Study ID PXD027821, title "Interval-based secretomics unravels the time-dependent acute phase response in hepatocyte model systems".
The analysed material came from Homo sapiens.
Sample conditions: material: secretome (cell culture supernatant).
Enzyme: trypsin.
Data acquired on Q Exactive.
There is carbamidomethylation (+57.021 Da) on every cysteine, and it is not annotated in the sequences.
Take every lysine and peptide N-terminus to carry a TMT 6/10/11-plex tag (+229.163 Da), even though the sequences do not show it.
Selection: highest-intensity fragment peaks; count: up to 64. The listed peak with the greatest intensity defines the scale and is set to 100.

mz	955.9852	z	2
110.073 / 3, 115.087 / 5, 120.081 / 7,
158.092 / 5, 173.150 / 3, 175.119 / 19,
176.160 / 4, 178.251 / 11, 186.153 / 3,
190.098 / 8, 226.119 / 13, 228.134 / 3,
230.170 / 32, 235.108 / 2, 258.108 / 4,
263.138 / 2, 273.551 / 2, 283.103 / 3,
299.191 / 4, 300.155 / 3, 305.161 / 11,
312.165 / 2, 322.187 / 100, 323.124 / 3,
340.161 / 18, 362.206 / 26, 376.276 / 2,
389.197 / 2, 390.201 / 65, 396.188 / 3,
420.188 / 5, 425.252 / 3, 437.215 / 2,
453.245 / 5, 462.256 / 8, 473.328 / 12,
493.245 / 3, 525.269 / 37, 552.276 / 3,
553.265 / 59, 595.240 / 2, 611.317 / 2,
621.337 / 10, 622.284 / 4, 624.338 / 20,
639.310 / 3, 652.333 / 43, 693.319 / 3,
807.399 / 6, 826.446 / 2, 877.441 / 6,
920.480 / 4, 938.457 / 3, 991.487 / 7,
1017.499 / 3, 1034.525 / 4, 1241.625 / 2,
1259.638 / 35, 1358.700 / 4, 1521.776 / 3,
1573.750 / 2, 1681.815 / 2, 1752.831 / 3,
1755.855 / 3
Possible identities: {"CYVPQNLGEALDFR": "99%"}
Modified residues: only the fixed ones; Matched intensity: 83%; Backbone bonds with an ion: 10 of 13; Measured neutral mass: 1909.956 Da
Fragment matches: 322.19 -> y2, 390.20 -> b1, 553.27 -> b2, 652.33 -> b3, 525.27 -> a2, 1259.64 -> y11, 230.17 -> tag ion, 362.21 -> a1, 624.34 -> a3, 175.12 -> y1, 340.16 -> internal PQN, 226.12 -> internal PQ, 305.16 -> y2-NH3, 621.34 -> y5, 120.08 -> immonium F, 991.49 -> b6, 807.40 -> y7, 877.44 -> b5, 158.09 -> y1-NH3, 453.25 -> internal PQNL, 420.19 -> y3-NH3, 1034.53 -> y9, 1358.70 -> y12, 920.48 -> y8, 258.11 -> internal GEA, 300.16 -> internal LGE, 639.31 -> internal PQNLGE, 1521.78 -> y13, 1017.50 -> y9-NH3, 228.13 -> internal NL, 437.22 -> y3, 1241.63 -> y11-H2O, 263.14 -> internal YV